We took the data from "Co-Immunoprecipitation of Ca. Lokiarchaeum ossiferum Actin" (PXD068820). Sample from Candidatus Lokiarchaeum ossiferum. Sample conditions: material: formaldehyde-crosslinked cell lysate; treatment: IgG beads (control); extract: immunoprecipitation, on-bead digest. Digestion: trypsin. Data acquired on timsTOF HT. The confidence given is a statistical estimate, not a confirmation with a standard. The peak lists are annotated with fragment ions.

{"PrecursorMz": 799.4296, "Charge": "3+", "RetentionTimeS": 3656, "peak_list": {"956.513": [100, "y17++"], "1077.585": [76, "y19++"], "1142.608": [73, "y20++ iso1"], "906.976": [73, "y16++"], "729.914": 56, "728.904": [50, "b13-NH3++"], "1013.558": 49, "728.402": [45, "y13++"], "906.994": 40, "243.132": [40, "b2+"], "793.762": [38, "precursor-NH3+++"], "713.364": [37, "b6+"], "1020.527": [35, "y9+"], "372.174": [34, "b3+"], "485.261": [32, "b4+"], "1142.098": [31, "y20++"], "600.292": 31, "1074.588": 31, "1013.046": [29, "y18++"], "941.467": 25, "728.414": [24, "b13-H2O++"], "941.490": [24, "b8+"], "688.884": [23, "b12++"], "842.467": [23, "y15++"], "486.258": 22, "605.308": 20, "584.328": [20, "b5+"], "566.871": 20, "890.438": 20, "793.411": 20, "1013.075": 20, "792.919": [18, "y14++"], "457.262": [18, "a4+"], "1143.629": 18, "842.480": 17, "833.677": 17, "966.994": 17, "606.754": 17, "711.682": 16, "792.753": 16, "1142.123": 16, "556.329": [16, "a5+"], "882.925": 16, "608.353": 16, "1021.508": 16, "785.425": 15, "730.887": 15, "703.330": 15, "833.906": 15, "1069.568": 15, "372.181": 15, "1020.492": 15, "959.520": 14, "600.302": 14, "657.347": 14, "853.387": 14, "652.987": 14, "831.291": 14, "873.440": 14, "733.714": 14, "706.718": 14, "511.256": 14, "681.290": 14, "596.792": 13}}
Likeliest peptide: IEEIVEVEPPKIPMDFAQALK (prob. 90%)
PTMs: none | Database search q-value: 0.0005 | Taxon: Candidatus Lokiarchaeum | Observed mass: 2395.267 Da